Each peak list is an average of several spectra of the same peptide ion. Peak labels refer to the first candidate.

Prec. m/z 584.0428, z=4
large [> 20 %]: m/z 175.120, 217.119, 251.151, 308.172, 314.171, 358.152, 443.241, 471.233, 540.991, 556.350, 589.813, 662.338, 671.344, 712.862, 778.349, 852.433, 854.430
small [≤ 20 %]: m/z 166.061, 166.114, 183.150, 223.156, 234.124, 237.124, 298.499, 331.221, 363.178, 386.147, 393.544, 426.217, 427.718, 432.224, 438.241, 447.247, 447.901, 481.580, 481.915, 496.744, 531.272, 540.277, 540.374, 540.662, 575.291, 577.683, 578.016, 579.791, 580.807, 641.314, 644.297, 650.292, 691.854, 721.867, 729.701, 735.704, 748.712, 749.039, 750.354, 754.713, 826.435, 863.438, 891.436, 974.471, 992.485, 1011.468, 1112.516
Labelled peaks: 175.12 is y1 +R; 331.22 is y2 +R; 166.11 is y2^2+; 447.25 is y7^2+; 298.50 is y7^3+; 540.28 is y9^2+ +AD; 589.81 is y10^2+ +V; 393.54 is y10^3+; 671.34 is y11^2+ +Y; 447.90 is y11^3+; 721.87 is y12^2+ +T; 481.58 is y12^3+; 735.70 is y18^3+; 754.71 is y19^3+ +G; 650.29 is b6; 778.35 is b7 +Q; 891.44 is b8 +I; 992.49 is b9 +T; 496.74 is b9^2+; 438.24 is y7-H2O^2+; 531.27 is y9-H2O^2+; 580.81 is y10-H2O^2+; 662.34 is y11-H2O^2+; 712.86 is y12-H2O^2+; 974.47 is b9-H2O; 750.35 is a7; 863.44 is a8; 579.79 is precursor-NH3^4+; 426.22 is internal DRPG; 481.92 is y12^3+ iso1
Candidates, best first:
1) AGSYRDQITYVADRPGHDRR, probability 0.99
Formula: C98H153N35O32 | Matched intensity: 38% | Cleavages seen: 11 of 19 | Order not fixed by the main ion series: S3-D6, A12-D13, R14-D18

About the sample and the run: The specimen is from Escherichia coli. Frag. method: HCD.